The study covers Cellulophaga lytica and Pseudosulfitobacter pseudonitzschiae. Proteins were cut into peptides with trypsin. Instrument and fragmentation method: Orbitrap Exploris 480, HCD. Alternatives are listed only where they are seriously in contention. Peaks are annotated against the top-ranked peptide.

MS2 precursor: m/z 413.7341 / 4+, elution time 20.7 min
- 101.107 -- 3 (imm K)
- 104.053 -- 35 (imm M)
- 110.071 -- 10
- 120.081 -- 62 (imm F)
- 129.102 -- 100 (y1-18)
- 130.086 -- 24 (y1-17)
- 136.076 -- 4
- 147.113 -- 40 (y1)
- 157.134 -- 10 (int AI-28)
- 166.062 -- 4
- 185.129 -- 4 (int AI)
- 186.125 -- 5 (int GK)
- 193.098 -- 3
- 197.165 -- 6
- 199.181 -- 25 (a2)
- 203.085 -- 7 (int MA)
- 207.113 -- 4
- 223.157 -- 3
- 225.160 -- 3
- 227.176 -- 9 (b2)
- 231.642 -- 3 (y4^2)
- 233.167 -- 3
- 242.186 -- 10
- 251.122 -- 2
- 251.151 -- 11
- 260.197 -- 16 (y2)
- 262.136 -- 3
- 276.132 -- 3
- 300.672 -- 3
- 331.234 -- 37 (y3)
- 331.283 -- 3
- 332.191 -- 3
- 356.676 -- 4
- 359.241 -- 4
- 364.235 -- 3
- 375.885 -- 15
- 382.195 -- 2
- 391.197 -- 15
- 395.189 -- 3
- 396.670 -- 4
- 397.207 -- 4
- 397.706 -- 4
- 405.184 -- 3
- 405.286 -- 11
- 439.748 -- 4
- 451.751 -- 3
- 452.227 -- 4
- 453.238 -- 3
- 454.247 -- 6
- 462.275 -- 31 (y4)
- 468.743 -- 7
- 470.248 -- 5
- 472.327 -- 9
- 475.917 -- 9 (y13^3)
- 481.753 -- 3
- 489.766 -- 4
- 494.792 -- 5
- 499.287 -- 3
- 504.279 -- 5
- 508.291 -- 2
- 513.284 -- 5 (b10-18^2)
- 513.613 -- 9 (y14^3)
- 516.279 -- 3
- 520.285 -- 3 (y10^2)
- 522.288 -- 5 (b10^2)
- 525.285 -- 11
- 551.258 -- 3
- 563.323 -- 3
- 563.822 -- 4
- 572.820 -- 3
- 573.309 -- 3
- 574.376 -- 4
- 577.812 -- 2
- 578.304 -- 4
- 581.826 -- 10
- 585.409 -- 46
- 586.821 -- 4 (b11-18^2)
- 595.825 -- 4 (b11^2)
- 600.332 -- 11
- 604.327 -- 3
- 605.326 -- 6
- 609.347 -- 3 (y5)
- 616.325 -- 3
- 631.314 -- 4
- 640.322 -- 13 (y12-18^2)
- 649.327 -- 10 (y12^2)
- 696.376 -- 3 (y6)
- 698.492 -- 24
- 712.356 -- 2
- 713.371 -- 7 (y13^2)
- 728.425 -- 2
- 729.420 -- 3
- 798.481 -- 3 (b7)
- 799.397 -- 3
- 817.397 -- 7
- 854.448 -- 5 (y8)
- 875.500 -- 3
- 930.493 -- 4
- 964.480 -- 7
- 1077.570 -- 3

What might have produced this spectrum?
ILKEEGKGTSFMAIK (0.99)
Likely co-fragmented peptide: KLLILAR/2 at m/z 413.80, with b2 242.19, y3 359.24, y4 472.33, y5 585.41, y6 698.49